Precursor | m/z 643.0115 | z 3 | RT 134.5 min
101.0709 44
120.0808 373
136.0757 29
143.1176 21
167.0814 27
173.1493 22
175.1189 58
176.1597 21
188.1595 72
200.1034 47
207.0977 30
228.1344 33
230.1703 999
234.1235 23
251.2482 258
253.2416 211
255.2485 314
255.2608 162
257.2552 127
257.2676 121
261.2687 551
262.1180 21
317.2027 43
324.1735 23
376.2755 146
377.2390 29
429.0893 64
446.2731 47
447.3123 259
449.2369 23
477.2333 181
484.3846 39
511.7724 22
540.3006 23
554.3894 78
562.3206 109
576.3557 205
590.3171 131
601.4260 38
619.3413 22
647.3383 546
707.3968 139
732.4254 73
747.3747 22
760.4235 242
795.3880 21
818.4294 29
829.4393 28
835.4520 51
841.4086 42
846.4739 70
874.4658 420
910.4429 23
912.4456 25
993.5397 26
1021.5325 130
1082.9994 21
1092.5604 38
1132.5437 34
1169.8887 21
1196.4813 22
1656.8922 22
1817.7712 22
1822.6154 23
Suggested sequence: (tmt)-SC(cam)LGLNFAQMEAK(tmt) (confidence 0.99)
Mods: a TMT 6/10/11-plex tag on the N-terminus, carbamidomethylation on C2 and a TMT 6/10/11-plex tag on K13
Chemical formula: C78[13C]8H141N19[15N]2O24S2
Theoretical neutral mass: 1926.0109 Da
Intensity explained: 61%
Bond coverage: 12 of 12
Order not fixed by the main ion series: none
Peak labels:
101.0709,Q immonium
120.0808,F immonium
200.1034,int AQ
228.1344,int LN
230.1703,intact tag
234.1235,int NF-CO
262.1180,int NF
317.2027,b1
376.2755,y1
447.3123,y2
449.2369,a2
477.2333,b2
562.3206,a3
576.3557,y3
590.3171,b3
619.3413,a4
647.3383,b4
707.3968,y4
732.4254,a5
760.4235,b5
818.4294,y5-NH3
835.4520,y5
846.4739,a6
874.4658,b6
993.5397,a7
1021.5325,b7

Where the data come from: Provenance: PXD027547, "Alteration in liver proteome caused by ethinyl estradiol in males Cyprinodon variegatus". Sample species: Cyprinodon variegatus. Conditions of this sample: run type: fraction series; material: liver; sex: male; TMT mix: 5 ethinyl estradiol 100 ng/L pools and 5 solvent control (DMSO) pools; time: 7 days exposure. Protease: trypsin. Instrument used: LTQ Orbitrap Elite.